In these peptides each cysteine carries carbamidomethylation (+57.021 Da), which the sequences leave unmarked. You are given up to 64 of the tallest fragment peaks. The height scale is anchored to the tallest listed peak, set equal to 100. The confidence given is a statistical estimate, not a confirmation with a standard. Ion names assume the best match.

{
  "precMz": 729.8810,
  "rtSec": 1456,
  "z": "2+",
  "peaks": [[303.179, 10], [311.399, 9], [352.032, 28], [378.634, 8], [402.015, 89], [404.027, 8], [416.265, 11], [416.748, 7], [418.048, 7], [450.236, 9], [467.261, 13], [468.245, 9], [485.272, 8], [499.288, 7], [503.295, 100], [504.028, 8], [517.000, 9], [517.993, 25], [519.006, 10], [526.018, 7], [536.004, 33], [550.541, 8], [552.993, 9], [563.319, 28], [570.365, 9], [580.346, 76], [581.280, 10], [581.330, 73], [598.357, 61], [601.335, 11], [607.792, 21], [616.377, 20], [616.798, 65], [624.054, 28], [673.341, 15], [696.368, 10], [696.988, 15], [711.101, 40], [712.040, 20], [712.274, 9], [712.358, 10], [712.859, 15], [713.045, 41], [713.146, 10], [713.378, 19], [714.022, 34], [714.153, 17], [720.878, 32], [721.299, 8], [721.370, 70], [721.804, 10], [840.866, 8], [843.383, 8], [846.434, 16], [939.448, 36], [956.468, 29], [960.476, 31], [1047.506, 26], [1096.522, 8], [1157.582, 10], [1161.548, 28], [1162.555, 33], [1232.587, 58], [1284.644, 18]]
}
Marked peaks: y2+ = 303.179 | y3+ = 416.265 | y4+ = 503.295 | y5+ = 616.377 | y7+ = 846.434 | y8+ = 960.476 | y9+ = 1047.506 | y10+ = 1161.548 | y10++ = 581.280 | y11+ = 1232.587 | y11++ = 616.798 | y12++ = 673.341 | b5+ = 499.288 | b8+ = 843.383 | b9+ = 956.468 | b12+ = 1284.644 | y11-H2O++ = 607.792 | b9-NH3+ = 939.448 | precursor-H2O++ = 720.878 | precursor-NH3++ = 721.370 | y10+ isotope = 1162.555
Best match: IIANSNDDISLQR
Confidence: 99%
PTMs: none | Elemental formula: C60H103N19O23 | Monoisotopic mass: 1457.7474 Da | Cleavages seen: 11 of 12 | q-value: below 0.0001 | Source protein: ATP-dependent DNA helicase PcrA (pcrA, P64318) | Species: Staphylococcus aureus | Order taken from the database: none

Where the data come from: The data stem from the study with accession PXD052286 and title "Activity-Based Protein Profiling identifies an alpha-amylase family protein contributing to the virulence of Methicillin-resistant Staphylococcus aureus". The origin of the sample is Staphylococcus aureus. Recorded for this sample: strain: USA300 JE2; material: cells; medium: tryptic soy agar with 100 mM MgCl2; time: 24 h growth; extract: streptavidin enrichment of probe-labelled proteins. enzyme=trypsin. Fragmentation by CID; spectra measured on LTQ Orbitrap.